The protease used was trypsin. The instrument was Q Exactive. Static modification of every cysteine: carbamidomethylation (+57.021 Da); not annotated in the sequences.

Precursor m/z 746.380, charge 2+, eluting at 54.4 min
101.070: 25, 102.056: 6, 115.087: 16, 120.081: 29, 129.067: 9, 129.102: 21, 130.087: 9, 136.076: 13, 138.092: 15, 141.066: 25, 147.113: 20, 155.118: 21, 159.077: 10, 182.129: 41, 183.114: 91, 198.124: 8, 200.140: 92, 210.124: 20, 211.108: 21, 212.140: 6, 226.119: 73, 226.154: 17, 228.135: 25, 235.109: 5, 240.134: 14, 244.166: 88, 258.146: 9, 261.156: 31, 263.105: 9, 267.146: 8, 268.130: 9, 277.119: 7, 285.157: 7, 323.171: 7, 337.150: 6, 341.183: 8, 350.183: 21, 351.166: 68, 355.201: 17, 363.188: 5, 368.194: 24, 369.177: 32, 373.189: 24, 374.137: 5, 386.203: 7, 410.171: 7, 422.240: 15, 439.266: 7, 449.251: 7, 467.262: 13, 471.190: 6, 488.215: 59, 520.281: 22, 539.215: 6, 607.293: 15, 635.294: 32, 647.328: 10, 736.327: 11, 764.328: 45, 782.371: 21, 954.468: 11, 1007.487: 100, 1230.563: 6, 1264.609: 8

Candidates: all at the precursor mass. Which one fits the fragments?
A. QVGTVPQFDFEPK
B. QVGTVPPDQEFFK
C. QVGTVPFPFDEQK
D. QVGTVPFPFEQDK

Candidate A. Matching b and y ions: 9 for A, 6 for B, 6 for C and 6 for D.

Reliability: 0.99
Ions assigned:
- y8, 1007.487
- a2, 200.140
- y2, 244.166
- internal PQ, 226.119
- internal PQFD, 488.215
- internal PQFDFE, 764.328
- b4-NH3, 369.177
- Imm-F, 120.081
- a1, 101.070
- b2, 228.135
- internal GT-H2O, 141.066
- b4-H2O, 368.194
- internal PQF, 373.189
- y4, 520.281
- y6, 782.371
- b2-NH3, 211.108
- y1-H2O, 129.102
- y1, 147.113
- b2-H2O, 210.124
- y3-H2O, 355.201
- y2-H2O, 226.154
- internal VGT-H2O, 240.134
- b5-H2O, 467.262
- b9-H2O, 954.468
- internal GT, 159.077
- internal FD, 263.105
- y1-NH3, 130.087
- internal VGT, 258.146
- b3-NH3, 268.130
- y11, 1264.609
- internal PQ-CO, 198.124
- b3-H2O, 267.146
- b3, 285.157
- b4, 386.203
- internal FDF, 410.171
- internal FE, 277.119
- internal FDFE, 539.215
- Imm-E, 102.056
- internal FD-CO, 235.109